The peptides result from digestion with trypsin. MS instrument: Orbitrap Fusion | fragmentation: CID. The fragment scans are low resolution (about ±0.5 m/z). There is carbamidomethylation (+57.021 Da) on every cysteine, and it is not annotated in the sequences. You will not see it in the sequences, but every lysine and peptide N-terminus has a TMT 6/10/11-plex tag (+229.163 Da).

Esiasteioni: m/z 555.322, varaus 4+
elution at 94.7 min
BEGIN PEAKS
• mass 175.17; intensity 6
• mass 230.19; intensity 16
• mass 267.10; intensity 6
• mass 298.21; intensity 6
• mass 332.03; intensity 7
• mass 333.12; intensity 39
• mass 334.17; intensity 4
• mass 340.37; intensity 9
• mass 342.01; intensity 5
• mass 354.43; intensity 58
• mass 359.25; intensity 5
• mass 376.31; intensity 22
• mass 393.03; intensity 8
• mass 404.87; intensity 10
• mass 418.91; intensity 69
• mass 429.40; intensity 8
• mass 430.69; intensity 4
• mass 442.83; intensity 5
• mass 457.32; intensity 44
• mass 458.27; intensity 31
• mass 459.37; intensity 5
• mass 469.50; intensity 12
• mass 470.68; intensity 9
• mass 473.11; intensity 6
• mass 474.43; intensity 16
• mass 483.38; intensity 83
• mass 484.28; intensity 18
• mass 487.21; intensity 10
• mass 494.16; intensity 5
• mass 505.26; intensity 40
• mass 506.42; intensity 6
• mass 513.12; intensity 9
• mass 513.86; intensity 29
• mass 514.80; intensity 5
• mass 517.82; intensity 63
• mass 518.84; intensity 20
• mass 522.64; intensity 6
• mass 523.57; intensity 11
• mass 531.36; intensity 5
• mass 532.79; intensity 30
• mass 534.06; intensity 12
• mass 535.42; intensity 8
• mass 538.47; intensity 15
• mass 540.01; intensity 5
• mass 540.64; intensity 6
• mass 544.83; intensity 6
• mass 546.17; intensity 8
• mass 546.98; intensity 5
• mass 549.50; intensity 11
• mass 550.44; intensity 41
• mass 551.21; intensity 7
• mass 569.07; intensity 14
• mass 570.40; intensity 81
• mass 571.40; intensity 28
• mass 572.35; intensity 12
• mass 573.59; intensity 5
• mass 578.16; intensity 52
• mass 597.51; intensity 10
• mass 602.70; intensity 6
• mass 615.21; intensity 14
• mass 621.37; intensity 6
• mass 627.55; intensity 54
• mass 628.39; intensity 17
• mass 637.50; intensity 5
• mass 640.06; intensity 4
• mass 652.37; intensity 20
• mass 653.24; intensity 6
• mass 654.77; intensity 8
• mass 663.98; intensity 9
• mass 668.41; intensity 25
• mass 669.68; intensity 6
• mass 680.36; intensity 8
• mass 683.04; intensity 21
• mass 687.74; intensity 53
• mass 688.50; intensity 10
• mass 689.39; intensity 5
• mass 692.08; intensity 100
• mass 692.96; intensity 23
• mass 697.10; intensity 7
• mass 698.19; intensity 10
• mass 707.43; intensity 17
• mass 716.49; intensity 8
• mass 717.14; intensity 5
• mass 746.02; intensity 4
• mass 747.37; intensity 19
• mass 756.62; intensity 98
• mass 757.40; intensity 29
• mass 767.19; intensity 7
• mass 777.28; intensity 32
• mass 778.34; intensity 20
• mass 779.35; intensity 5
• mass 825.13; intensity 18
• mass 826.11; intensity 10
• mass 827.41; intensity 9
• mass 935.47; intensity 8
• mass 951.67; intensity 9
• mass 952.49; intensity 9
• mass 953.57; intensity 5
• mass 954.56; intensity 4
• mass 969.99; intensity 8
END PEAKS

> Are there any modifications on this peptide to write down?
No, there is none to report.

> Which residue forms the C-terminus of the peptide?
Residue: lysine (K).

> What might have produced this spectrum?
NIIHEEVEKYEK [firm, 99%]

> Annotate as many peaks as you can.
376.31 (y1) | 505.26 (y2) | 668.41 (y3) | 627.55 (y6^2+) | 692.08 (y7^2+) | 756.62 (y8^2+) | 825.13 (y9^2+) | 457.32 (b2) | 570.40 (b3) | 707.43 (b4) | 354.43 (b4^2+) | 483.38 (b6^2+) | 532.79 (b7^2+) | 597.51 (b8^2+) | 517.82 (b9^3+) | 359.25 (y1-17) | 474.43 (b6-18^2+) | 429.40 (a2) | 418.91 (b5^2+ or y6^3+) | 506.42 (y2 13C) | 571.40 (b3 13C)